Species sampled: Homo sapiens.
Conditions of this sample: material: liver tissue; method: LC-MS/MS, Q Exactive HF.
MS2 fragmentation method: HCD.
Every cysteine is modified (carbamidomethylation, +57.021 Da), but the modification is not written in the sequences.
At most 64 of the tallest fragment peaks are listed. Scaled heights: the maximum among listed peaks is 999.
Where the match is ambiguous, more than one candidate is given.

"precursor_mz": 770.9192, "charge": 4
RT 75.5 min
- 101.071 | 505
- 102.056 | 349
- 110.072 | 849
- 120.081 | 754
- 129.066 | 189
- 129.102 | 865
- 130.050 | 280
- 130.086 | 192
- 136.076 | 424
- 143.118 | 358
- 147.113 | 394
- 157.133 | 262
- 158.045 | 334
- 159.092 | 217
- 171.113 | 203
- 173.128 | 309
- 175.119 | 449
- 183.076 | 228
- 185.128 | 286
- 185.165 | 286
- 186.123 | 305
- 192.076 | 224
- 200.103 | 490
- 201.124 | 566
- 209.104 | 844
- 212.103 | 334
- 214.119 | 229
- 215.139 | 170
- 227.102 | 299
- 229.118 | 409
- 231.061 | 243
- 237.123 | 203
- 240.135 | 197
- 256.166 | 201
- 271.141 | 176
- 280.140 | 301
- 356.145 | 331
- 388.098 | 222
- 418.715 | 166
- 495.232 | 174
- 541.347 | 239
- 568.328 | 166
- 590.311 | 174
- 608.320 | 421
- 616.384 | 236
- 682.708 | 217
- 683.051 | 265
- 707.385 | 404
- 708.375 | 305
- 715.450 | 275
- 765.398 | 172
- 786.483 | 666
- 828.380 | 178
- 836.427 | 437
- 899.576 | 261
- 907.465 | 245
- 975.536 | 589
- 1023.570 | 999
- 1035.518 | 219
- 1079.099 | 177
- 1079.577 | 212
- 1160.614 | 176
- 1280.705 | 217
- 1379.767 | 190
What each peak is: 1023.570 y18(2+), 110.072 Imm-H, 209.104 b2, 786.483 y7, 101.071 Imm-Q, 175.119 y1, 836.427 b8, 608.320 b6, 707.385 b7, 102.056 Imm-E, 280.140 b3, 715.450 y6, 899.576 y8, 907.465 b9, 616.384 y5, 1035.518 b10, 1280.705 y11, 682.708 y18(3+), 1379.767 y12, 1079.099 y19-NH3(2+), 590.311 b6-H2O, 495.232 b5, 418.715 b8(2+)
Ranked matches:
1. AHAQSLVEAQPNVDKLVEDHLAVQSLIR, probability 0.99
Elemental formula: C134H222N40O43; Error: +2.0 ppm; Cleavages seen: 15 of 27; Organism: Homo sapiens; Order not fixed by the main ion series: A1-H2, Q4-S5, P11-L16, E18-H20, Q24-I27